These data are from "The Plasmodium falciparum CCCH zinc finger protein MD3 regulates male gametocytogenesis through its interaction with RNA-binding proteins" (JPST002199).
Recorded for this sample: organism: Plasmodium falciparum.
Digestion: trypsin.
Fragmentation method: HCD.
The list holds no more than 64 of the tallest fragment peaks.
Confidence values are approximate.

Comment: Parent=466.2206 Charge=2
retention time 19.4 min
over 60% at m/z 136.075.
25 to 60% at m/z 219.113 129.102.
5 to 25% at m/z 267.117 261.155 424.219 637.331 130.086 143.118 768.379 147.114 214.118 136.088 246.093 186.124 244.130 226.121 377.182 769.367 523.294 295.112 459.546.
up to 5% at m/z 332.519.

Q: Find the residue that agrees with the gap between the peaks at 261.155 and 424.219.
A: With a residue mass of 163.063, tyrosine (Y) matches the gap of 163.064.

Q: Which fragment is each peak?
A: 147.114 y1 +K | 261.155 y2 +N | 424.219 y3 +Y | 523.294 y4 +V | 637.331 y5 +N | 768.379 y6 +M | 295.112 b2 +YM | 129.102 y1-H2O | 130.086 y1-NH3 | 244.130 y2-NH3 | 267.117 a2 | 186.124 internal-NV-CO | 214.118 internal-NV | 246.093 internal-MN | 377.182 internal-NVY | 136.075 immonium Y

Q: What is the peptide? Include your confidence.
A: YMNVYNK (high, 99%)

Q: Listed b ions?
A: b2.